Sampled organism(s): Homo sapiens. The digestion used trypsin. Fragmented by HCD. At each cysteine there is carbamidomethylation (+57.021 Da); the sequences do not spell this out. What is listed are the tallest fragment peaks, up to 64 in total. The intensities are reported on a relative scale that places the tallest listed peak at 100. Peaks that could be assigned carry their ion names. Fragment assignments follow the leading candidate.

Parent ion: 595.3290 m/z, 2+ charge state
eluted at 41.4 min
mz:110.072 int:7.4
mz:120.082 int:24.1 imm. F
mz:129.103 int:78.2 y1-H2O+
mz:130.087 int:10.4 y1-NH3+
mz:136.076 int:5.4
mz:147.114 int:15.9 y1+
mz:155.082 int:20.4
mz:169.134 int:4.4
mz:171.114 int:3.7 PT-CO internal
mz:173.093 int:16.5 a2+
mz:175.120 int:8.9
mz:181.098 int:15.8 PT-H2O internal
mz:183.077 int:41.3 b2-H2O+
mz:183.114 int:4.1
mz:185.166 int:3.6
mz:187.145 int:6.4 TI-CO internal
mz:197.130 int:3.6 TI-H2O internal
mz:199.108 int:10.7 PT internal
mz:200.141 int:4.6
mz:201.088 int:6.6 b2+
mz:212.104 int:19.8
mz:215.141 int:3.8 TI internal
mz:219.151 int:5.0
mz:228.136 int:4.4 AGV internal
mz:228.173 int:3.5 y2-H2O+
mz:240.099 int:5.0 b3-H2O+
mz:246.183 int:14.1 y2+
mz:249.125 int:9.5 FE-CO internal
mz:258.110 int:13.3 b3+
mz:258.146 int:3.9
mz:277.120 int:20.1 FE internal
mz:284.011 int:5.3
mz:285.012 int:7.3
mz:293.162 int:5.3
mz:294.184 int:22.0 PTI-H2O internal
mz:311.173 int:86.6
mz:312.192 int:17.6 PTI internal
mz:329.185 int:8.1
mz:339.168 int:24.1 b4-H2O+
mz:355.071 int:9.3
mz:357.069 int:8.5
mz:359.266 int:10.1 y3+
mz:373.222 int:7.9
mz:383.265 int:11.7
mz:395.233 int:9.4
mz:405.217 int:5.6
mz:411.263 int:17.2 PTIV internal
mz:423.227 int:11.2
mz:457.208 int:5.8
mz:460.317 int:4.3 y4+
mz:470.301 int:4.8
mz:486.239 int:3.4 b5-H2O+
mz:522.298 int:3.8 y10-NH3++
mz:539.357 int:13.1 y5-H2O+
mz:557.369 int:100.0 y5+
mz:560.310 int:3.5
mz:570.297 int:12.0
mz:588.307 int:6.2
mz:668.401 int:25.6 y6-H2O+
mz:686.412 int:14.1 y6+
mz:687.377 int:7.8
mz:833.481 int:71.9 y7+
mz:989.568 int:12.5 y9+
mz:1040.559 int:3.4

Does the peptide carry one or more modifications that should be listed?
Modified: yes (deamidation on Q1).

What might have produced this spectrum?
  Q(+0.98)AGVFEPTIVK | secure, 99%

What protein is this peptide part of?
T-complex protein 1 subunit alpha (TCP1, P17987), residues 500 to 510.

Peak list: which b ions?
b2 and b3.

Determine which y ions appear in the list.
y1, y2, y3, y4, y5, y6, y7 and y9.